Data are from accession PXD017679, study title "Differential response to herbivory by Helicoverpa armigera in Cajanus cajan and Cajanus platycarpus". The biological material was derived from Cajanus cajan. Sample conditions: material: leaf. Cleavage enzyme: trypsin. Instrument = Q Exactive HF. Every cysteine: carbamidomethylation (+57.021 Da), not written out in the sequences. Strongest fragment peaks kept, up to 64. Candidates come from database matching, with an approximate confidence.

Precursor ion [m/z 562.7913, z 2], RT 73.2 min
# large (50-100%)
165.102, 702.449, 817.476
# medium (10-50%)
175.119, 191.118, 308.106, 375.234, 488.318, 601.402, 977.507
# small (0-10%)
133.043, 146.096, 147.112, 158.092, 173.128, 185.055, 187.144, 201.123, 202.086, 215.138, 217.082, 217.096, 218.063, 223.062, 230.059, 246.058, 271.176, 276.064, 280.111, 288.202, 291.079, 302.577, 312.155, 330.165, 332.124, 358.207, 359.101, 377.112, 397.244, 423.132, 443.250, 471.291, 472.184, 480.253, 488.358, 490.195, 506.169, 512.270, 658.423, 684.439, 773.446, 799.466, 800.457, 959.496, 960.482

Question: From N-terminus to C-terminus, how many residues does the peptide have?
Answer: Peptide length = 9 residues.

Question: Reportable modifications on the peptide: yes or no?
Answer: None.

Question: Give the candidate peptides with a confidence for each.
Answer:
#1 FCDTLISIR 99%

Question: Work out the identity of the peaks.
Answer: 175.12 = y1 | 288.20 = y2 | 375.23 = y3 | 488.32 = y4 | 601.40 = y5 | 702.45 = y6 | 817.48 = y7 | 977.51 = y8 | 308.11 = b2 | 423.13 = b3 | 158.09 = y1-NH3 | 271.18 = y2-NH3 | 358.21 = y3-NH3 | 471.29 = y4-NH3 | 684.44 = y6-H2O | 799.47 = y7-H2O | 800.46 = y7-NH3 | 959.50 = y8-H2O | 960.48 = y8-NH3 | 480.25 = y8-H2O²⁺ | 506.17 = b4-H2O | 280.11 = a2 | 173.13 = IS-CO internal | 187.14 = TL-CO internal | 201.12 = IS internal | 215.14 = TL internal | 217.08 = DT internal | 276.06 = CD internal | 312.16 = DTL-H2O internal | 330.17 = DTL internal | 359.10 = CDT-H2O internal | 377.11 = CDT internal | 443.25 = DTLI internal | 490.20 = CDTL internal | 133.04 = imm C(cam)